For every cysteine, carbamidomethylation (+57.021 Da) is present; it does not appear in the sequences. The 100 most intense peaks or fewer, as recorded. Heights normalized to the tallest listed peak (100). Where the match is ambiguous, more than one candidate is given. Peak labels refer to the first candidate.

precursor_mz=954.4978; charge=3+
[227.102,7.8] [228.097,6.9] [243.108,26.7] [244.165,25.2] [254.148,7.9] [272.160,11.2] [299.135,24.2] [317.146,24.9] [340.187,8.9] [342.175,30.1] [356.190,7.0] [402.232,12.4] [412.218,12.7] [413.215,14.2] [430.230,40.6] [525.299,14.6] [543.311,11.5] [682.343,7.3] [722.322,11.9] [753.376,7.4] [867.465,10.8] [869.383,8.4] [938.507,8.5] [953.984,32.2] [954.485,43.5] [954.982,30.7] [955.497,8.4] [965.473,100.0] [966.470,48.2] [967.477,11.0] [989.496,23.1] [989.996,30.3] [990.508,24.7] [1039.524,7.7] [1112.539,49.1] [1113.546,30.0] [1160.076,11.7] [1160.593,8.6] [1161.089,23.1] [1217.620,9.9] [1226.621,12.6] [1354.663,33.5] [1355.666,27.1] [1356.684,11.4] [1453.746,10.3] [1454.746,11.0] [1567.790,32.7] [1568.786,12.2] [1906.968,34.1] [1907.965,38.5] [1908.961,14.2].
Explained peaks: 965.473 = y8, 1112.539 = y9, 966.470 = y8 13C, 430.230 = b5, 1907.965 = y16 13C, 1906.968 = y16, 1354.663 = y11, 1567.790 = y13, 989.996 = y17++ 13C, 342.175 = int(NQV), 1113.546 = y9 13C, 1355.666 = y11 13C, 243.108 = int(NQ), 244.165 = y2, 317.146 = b4, 299.135 = b4-H2O, 989.496 = y17++, 525.299 = b6-H2O, 413.215 = int(NQVA), 1908.961 = y16 13C2, 412.218 = b5-H2O, 402.232 = a5, 1568.786 = y13 13C, 1160.076 = y20++, 543.311 = b6, 272.160 = int(SAL), 1454.746 = y12 13C, 967.477 = y8 13C2, 867.465 = b9-NH3, 1453.746 = y12, 340.187 = int(PEI), 938.507 = b10-NH3, 254.148 = int(SAL-H2O), 227.102 = int(PE), 682.343 = int(PEINVE), 356.190 = int(INQ), 228.097 = b3-H2O
Call: GTSALINQVAPEINVELFPYDMSKPK 0.90
PTMs: none
Molecular formula: C129H205N31O40S
Precursor error: +1.2 ppm
Intensity explained: 78%
Species: Nezara viridula
Measured neutral mass: 2860.472 Da

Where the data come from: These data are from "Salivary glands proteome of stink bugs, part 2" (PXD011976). The sample comes from Nezara viridula. Sample conditions: material: salivary glands; sex and stage: mature female; extract: soluble protein extract, trypsin digest. The enzyme used for digestion was trypsin. Acquisition was done on Q Exactive Plus.